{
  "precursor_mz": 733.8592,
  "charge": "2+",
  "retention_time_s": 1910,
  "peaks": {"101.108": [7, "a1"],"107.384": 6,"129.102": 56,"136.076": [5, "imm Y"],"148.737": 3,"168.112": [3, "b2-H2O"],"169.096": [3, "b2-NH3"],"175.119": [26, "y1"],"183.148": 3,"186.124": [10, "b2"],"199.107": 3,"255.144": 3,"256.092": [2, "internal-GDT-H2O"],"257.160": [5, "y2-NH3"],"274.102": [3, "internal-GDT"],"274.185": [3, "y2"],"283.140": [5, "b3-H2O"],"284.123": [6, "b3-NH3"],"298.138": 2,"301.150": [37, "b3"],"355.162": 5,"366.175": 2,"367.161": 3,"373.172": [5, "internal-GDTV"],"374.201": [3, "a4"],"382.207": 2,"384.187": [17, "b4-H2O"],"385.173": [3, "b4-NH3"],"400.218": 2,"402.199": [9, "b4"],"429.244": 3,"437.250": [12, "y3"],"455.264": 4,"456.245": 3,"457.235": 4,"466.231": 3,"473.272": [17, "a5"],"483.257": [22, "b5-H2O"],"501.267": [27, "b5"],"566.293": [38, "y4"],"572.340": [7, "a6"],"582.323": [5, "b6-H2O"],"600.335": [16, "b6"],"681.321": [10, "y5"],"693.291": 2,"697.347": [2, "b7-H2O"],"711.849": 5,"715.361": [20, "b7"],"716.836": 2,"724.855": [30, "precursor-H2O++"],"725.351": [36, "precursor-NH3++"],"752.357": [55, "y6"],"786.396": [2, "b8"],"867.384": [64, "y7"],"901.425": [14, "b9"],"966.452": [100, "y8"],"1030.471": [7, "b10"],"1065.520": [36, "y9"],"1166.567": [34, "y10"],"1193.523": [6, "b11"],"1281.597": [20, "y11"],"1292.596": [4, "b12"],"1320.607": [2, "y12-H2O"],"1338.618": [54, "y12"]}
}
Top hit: KGDTVVDADEYVR (confident)
Modified residues: none; Formula: C62H99N17O24; Monoisotopic mass: 1465.7049 Da; Precursor mass error: -0.7 ppm; Explained intensity: 87%; Cleavages seen: 12 of 12; Taxon: Paracoccus denitrificans; Order not shown by the fragments: none

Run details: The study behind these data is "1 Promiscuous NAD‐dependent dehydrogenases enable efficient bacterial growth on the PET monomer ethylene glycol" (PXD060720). Taxon: Paracoccus denitrificans SD1. Experimental condition: material: cells. Peptides were generated by digestion with trypsin. MS instrument: Orbitrap Exploris 480 | fragmentation: HCD.